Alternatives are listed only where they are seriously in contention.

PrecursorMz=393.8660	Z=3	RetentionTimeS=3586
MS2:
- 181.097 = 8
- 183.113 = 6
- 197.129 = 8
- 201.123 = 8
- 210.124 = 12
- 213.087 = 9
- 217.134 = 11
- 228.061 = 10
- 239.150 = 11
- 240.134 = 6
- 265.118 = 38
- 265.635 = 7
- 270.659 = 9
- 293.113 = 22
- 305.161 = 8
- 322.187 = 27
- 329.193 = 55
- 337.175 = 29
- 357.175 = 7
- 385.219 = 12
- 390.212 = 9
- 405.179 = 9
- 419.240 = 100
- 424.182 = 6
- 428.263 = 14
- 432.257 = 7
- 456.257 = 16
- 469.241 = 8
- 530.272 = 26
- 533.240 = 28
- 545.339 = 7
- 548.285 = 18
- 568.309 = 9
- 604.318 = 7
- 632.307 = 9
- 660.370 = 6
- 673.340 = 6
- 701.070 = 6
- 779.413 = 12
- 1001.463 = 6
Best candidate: M(+15.99)KEAGVEPFR, 0.99
Precursor mass error: +0.7 ppm; Explained intensity: 43%; Backbone bonds with an ion: 5 of 9
Interpreted peaks: 322.19: y2 | 419.24: y3 | 210.12: y3^2+ | 548.29: y4 | 405.18: b3 | 533.24: b5 | 632.31: b6 | 305.16: y2-NH3 | 530.27: y4-H2O | 469.24: b5-CH4SO | 568.31: b6-CH4SO | 357.18: int. EAGV

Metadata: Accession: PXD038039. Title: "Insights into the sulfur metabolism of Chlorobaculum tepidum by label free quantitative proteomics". organism=Chlorobaculum tepidum TLS. Conditions of this sample: material: whole cell lysate; time: 20 hours post incubation. The protein sample was treated with trypsin for digestion. For these spectra the fragmentation method was HCD.